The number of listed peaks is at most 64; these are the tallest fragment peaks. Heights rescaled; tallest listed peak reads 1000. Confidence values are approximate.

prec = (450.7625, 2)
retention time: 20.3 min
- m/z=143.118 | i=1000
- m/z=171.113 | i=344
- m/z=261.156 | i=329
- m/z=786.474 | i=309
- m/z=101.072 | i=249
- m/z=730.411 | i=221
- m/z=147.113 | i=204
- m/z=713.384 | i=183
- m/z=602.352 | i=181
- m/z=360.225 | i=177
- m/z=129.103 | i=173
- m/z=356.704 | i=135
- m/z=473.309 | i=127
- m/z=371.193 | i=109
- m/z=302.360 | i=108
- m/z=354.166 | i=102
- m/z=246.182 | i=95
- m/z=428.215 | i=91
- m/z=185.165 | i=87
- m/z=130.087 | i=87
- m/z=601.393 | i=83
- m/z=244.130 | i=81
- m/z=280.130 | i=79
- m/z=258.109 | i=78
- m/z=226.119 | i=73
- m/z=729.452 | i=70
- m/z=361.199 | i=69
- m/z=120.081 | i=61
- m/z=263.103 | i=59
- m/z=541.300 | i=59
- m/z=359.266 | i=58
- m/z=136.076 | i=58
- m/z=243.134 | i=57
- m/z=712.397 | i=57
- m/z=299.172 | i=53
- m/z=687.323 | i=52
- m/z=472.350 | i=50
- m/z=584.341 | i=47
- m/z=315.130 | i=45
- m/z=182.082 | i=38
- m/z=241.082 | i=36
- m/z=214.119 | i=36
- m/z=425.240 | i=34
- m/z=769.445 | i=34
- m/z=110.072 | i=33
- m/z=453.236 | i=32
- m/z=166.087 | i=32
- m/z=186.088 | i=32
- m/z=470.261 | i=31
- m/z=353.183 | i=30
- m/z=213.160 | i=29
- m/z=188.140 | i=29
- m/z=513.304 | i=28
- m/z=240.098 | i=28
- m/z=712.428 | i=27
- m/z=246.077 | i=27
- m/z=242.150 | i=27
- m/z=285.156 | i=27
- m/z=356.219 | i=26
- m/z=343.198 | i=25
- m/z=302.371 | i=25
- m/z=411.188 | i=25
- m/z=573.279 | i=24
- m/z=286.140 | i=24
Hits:
#1 GLQELVNK [secure, 99%]
Molecular formula: C39H69N11O13
Mass error: +3.1 ppm
Bond coverage: 6 of 7
Protein's organism: Legionella pneumophila
Precursor neutral mass: 899.510 Da
Ion assignments:
101.07,immonium Q
129.10,y1-H2O
130.09,y1-NH3
143.12,a2
147.11,y1
171.11,b2
185.17,internal LV-CO
213.16,internal LV
214.12,internal VN
240.10,internal QE-H2O
242.15,internal LQ
243.13,internal EL
244.13,y2-NH3
258.11,internal QE
261.16,y2
299.17,b3
343.20,y3-NH3
353.18,internal LQE-H2O
356.70,y6-H2O(2+)
360.23,y3
371.19,internal LQE
411.19,b4-NH3
428.22,b4
470.26,internal QELV
473.31,y4
513.30,a5
541.30,b5
584.34,y5-H2O
602.35,y5
712.40,y6-H2O
713.38,y6-NH3
730.41,y6
Probably mixed in: LGQEIIVK, 2+, precursor 450.28. Ions: y2 246.18, y3 359.27, y4 472.35, y5 601.39, y6 729.45, y7 786.47

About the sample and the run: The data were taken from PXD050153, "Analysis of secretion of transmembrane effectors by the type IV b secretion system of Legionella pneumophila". The sample analysed here came from Legionella pneumophila. The proteins underwent trypsin digestion. Instrument: Q Exactive, HCD.